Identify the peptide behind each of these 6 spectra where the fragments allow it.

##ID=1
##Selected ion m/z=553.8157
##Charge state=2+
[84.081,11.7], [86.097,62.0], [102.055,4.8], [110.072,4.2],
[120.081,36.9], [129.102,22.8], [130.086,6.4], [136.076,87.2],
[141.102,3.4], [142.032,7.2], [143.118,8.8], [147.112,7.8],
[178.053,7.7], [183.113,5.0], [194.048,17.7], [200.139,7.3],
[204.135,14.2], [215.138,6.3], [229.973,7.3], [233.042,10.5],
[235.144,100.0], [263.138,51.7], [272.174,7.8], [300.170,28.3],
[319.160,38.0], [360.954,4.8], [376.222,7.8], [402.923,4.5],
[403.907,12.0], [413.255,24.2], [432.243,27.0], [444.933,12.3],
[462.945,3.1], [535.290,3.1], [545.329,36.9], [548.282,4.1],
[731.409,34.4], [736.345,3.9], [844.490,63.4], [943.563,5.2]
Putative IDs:
1. YVLWLID[Carbamidomethyl]K (0.35)
2. YVLWIID[Carbamidomethyl]K (0.35)
Mass alone cannot separate the I and L versions.
Annotated peaks (top candidate): 147.112 y1, 319.160 y2, 432.243 y3, 545.329 y4, 731.409 y5, 844.490 y6, 943.563 y7, 263.138 b2, 376.222 b3, 129.102 y1-H2O, 130.086 y1-NH3, 235.144 a2, 272.174 int LW-CO, 300.170 int LW, 413.255 int LWL, 84.081 immonium K-NH3, 86.097 immonium L/I, 136.076 immonium Y

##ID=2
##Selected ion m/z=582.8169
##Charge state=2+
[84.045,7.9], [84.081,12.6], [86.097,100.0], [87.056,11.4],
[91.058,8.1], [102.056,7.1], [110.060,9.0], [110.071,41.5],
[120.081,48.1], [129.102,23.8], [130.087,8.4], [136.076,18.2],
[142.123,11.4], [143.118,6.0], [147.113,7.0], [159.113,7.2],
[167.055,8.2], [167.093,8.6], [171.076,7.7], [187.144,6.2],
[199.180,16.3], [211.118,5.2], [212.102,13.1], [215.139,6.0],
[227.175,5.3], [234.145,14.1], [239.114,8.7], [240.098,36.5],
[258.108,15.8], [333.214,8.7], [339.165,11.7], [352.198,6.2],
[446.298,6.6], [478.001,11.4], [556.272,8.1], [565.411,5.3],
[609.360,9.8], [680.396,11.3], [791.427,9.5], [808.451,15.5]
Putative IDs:
1. [Formyl]-AASVQAYLVSK (0.85)
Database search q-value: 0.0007; Residues the ladder does not order: A1-A2
Annotated peaks: 147.113 y1, 234.145 y2, 333.214 y3, 446.298 y4, 609.360 y5, 680.396 y6, 808.451 y7, 171.076 b2, 258.108 b3, 556.272 b6, 129.102 y1-H2O, 130.087 y1-NH3, 791.427 y7-NH3, 240.098 b3-H2O, 339.165 b4-H2O, 84.045 immonium Q-NH3, 84.081 immonium K-NH3, 86.097 immonium L/I, 136.076 immonium Y

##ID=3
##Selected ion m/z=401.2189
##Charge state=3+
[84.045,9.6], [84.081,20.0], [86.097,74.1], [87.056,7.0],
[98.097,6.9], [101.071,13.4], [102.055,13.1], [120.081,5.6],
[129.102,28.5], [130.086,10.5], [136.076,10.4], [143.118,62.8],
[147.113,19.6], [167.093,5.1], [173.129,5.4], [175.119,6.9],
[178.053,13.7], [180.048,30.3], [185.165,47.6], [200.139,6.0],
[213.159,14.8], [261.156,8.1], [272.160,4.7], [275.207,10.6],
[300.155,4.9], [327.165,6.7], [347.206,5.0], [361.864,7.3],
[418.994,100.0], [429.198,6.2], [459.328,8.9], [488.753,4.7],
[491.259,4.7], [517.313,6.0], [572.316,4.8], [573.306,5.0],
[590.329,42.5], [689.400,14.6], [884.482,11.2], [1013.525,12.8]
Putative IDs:
1. [Carbamidomethyl]-IEEANEALKK (0.55)
2. IE[Carbamidomethyl]EANEALKK (0.15)
The peaks do not settle the modification site.
Annotated peaks (top candidate): 147.113 y1, 275.207 y2, 459.328 y4, 300.155 b2, 429.198 b3, 129.102 y1-H2O, 130.086 y1-NH3, 884.482 y8-H2O, 1013.525 y9-H2O, 143.118 a1, 272.160 a2, 84.045 immonium E-H2O, 84.081 immonium K-NH3, 86.097 immonium L/I, 87.056 immonium N, 102.055 immonium E

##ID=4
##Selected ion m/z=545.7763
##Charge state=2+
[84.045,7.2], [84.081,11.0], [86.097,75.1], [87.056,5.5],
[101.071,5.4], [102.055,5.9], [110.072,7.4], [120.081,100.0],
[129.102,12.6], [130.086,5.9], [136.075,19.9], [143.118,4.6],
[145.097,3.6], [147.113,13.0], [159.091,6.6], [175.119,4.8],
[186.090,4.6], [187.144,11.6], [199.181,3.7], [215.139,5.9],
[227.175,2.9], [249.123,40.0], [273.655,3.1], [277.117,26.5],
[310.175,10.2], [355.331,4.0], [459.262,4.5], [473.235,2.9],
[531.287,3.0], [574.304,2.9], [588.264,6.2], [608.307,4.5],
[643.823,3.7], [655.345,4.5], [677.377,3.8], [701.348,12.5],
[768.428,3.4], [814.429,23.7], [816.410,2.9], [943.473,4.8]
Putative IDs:
1. FEILS[Formyl]YYK (0.90)
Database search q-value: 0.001; Protein match: HmuY protein (BKM63_02615, A0A1J7CNH2); Residues the ladder does not order: none
Annotated peaks: 147.113 y1, 310.175 y2, 473.235 y3, 588.264 y4, 701.348 y5, 814.429 y6, 943.473 y7, 277.117 b2, 129.102 y1-H2O, 130.086 y1-NH3, 249.123 a2, 199.181 int IL-CO, 227.175 int IL, 84.045 immonium E-H2O, 84.081 immonium K-NH3, 86.097 immonium L/I, 102.055 immonium E, 120.081 immonium F, 136.075 immonium Y

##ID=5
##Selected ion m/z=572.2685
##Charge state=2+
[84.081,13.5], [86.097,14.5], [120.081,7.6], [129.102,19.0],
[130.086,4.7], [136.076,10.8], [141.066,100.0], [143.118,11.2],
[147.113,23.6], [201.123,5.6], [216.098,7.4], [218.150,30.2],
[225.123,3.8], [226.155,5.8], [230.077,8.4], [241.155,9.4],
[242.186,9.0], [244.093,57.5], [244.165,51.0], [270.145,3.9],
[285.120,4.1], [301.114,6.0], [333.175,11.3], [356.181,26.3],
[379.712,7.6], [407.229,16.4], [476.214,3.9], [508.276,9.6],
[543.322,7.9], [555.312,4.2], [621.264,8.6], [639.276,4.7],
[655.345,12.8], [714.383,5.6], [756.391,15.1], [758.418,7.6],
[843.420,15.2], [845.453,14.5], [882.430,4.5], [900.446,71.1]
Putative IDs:
1. AD[Carbamidomethyl]GSTFTYPK (0.50)
2. [Carbamidomethyl]-ADGSTFTYPK (0.25)
The peaks do not settle the modification site.
Annotated peaks (top candidate): 147.113 y1, 244.165 y2, 407.229 y3, 508.276 y4, 655.345 y5, 756.391 y6, 843.420 y7, 900.446 y8, 244.093 b2, 301.114 b3, 129.102 y1-H2O, 130.086 y1-NH3, 226.155 y2-H2O, 882.430 y8-H2O, 216.098 a2, 230.077 int D[Carbamidomethyl]G, 84.081 immonium K-NH3, 120.081 immonium F, 136.076 immonium Y

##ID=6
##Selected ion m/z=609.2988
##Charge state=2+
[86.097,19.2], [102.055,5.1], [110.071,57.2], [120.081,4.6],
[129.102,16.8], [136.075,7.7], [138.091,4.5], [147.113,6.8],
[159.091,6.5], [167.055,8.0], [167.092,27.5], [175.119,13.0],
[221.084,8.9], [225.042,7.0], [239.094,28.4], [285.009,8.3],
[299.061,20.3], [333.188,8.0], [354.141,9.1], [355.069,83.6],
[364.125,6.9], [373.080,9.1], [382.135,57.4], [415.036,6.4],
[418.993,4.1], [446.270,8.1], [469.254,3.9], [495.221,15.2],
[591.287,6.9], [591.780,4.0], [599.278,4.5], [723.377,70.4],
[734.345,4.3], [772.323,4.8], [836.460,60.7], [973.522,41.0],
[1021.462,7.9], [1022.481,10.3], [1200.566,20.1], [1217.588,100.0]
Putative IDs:
1. [Formyl]-SEHLNYLGTR (0.50)
2. S[Formyl]EHLNYLGTR (0.35)
The peaks do not settle the modification site.
Protein match: Tetratricopeptide repeat protein (SAMN05444388_109159, A0A1M5S7X6)
Annotated peaks (top candidate): 175.119 y1, 333.188 y3, 446.270 y4, 723.377 y6, 836.460 y7, 973.522 y8, 382.135 b3, 495.221 b4, 772.323 b6, 364.125 b3-H2O, 354.141 a3, 1217.588 precursor, 86.097 immonium L/I, 102.055 immonium E, 110.071 immonium H, 136.075 immonium Y

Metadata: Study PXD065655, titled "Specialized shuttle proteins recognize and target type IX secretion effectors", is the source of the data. Material from Flavobacterium johnsoniae was analysed. The peptides result from digestion with trypsin. MS/MS acquired on Q Exactive Plus. Where isotope peaks gave a fragment's charge, it was converted to its singly charged m/z.